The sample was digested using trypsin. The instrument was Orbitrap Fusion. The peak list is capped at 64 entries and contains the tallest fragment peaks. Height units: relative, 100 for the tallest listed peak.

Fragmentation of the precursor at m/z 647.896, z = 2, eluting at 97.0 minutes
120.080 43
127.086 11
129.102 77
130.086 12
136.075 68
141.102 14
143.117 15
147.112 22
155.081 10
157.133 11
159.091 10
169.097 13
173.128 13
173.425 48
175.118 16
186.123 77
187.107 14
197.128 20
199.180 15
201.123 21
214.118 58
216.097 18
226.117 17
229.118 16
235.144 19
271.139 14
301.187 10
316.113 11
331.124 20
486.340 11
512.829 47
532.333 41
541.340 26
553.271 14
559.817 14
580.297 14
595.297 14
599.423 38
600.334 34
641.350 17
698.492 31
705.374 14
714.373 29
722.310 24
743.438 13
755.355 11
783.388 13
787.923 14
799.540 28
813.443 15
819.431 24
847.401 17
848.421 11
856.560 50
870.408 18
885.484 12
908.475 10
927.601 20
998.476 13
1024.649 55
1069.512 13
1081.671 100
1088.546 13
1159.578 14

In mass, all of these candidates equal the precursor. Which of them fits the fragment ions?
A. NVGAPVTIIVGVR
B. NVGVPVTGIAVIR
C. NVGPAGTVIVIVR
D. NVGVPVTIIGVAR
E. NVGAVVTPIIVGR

C
For the b and y ions, the match counts are 8 for A, 7 for B, 13 for C, 7 for D and 8 for E.

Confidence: confident
Labelled peaks: y1 +R 175.118, y4 +VIV 486.340, y5 +I 599.423, y6 +V 698.492, y7 +T 799.540, y8 +G 856.560, y9 +A 927.601, y10 +P 1024.649, y10++ 512.829, y11 +G 1081.671, y11++ 541.340, b2 +NV 214.118, b3 +G 271.139, y11-H2O++ 532.333, a2 186.123, internal-GPA 226.117